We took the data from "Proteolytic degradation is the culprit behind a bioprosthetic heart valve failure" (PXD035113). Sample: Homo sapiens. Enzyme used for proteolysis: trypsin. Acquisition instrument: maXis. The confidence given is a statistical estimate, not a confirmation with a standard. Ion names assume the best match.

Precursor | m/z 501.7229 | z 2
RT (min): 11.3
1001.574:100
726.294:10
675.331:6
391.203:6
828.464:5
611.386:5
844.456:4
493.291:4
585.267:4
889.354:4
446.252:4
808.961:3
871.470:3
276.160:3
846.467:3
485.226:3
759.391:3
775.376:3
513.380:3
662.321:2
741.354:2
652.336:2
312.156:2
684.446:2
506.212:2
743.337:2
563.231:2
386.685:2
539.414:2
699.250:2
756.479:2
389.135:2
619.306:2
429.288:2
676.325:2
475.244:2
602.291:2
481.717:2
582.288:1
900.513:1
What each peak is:
| m/z | ion |
|---|---|
| 276.16 | y2 +EK |
| 506.21 | y4 +DD |
| 563.23 | y5 +G |
| 726.29 | y6 +Y |
| 889.35 | y7 +Y |
Best match: LYYGDDEK - 0.90
Modified residues: none | Molecular formula: C45H63N9O17 | Precursor error: -2.9 ppm | Matched intensity: 10% | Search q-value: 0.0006 | Stretches of unproven order: E7-K8